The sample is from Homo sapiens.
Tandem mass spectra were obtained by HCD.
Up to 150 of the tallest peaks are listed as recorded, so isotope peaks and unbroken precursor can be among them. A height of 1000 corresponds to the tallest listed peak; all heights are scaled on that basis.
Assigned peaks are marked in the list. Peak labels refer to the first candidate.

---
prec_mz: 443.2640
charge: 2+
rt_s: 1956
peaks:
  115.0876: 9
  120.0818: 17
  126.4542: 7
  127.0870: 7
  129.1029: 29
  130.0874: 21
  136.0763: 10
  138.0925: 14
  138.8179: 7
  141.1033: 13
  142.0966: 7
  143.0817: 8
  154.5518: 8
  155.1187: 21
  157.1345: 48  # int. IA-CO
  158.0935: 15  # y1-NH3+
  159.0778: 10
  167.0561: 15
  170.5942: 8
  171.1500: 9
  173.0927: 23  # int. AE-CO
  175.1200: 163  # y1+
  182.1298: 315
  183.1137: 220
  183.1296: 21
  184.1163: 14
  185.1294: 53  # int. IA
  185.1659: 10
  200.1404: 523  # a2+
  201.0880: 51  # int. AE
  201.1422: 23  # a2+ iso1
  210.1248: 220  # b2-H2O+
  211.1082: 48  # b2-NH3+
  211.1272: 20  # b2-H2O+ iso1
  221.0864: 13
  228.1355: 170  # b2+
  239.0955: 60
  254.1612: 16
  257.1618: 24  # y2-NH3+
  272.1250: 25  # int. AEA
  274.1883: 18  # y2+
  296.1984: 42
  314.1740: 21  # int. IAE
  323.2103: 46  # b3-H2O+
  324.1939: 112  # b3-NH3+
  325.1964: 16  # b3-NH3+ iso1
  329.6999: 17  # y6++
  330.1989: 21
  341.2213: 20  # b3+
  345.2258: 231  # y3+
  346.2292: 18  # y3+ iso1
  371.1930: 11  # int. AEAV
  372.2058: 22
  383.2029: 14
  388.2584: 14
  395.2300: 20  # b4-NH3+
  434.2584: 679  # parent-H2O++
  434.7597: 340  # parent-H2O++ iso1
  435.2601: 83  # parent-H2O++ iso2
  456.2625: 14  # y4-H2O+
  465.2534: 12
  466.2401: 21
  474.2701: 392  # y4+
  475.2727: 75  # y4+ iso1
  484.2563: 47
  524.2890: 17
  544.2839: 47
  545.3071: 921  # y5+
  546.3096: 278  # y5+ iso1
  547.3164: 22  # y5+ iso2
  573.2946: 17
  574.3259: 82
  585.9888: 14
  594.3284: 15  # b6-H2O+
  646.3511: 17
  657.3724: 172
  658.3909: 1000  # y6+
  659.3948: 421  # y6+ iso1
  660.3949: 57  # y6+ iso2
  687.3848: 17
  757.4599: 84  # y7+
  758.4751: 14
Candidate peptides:
- QVIAEAVR (prob. 0.99)
Modifications: none; Chemical formula: C38H68N12O12; Share of listed intensity explained: 81%; Cleavages seen: 7 of 7; From protein: T-complex protein 1 subunit eta (CCT7, Q99832); Taxon: Homo sapiens; Precursor neutral mass: 884.513 Da; Residues whose order the peaks leave open: none